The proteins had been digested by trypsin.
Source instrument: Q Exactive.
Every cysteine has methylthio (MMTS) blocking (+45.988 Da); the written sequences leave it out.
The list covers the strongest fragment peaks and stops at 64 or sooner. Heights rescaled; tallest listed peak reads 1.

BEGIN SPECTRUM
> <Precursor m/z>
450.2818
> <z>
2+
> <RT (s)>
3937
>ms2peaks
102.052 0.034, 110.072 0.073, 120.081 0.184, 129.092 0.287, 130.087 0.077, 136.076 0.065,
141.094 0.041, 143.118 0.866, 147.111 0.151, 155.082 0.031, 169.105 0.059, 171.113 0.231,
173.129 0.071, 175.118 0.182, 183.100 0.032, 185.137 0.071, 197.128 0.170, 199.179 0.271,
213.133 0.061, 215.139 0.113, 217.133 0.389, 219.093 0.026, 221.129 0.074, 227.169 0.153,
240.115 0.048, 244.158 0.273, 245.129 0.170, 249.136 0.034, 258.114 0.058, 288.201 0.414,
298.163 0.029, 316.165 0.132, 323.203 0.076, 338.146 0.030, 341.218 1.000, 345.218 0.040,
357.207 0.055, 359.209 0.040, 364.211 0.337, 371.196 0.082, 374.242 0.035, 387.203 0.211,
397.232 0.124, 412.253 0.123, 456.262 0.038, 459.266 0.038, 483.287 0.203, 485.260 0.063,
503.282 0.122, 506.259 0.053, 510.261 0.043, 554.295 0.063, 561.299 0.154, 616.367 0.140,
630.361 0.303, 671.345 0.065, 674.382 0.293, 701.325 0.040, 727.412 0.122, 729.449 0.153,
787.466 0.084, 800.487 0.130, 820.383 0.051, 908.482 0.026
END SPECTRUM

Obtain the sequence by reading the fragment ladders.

The precursor appears at m/z 450.2818 with charge 2+; its neutral mass is 898.549 Da.

Start at 19.018 (water plus a proton) and follow the y series from the C-terminus:
y1 147.111: +128.093 = K
y3 374.242: +227.131 = a mass that would fit A + R, or L/I + N, or Q + V
y4 503.282: +129.040 = E
y5 616.367: +113.085 = L/I
y6 729.449: +113.082 = L/I
y7 800.487: +71.038 = A
From the last y ion up to MH+: 99.07 = V

These steps get as far as VALLE[227.131]K, leaving the gaps open. Each L may be isoleucine.

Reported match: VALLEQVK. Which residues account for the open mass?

227.131: QV, 227.127 by calculation
Its calculated mass is 898.549 Da, and the precursor gives 898.549.

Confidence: 0.99
Fragment ions:
| m/z | ion |
|---|---|
| 147.11 | y1 |
| 374.24 | y3 |
| 503.28 | y4 |
| 616.37 | y5 |
| 729.45 | y6 |
| 800.49 | y7 |
| 171.11 | b2 |
| 130.09 | y1-NH3 |
| 143.12 | a2 |
Apparently also in the isolation window: GIPFAAPPK [z=2] - y3 341.22, y4 412.25, y6 630.36, y7 727.41